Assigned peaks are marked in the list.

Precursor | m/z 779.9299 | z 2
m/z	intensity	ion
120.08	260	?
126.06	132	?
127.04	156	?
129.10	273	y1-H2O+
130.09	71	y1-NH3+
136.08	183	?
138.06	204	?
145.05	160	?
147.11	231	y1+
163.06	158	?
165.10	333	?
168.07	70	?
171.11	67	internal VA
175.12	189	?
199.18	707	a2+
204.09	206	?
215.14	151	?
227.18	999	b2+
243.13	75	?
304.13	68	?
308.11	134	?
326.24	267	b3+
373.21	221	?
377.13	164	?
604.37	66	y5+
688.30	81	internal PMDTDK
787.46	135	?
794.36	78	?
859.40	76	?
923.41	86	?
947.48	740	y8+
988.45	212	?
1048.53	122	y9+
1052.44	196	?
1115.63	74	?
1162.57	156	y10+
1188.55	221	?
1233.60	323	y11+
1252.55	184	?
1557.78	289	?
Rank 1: ILVANTPMDTDKIK (confidence 99%)
Modifications: none | Chemical formula: C68H119N17O22S | Precursor error: +1.0 ppm | Intensity explained: 48% | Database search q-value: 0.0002 | Protein: CCT-beta (Tb11.42.0003, Q386W9) | Residues: 236-249 | Taxon: Trypanosoma brucei | Measured neutral mass: 1557.845 Da | Order taken from the database: P7-D9, T10-I13

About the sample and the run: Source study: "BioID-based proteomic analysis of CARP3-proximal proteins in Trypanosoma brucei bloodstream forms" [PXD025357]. The sample was taken from Trypanosoma brucei. Recorded for this sample: material: cells; time: bloodstream form. Proteolysis: trypsin. Instrument: Q Exactive. The software merged each recognised isotope cluster into one peak at charge 1.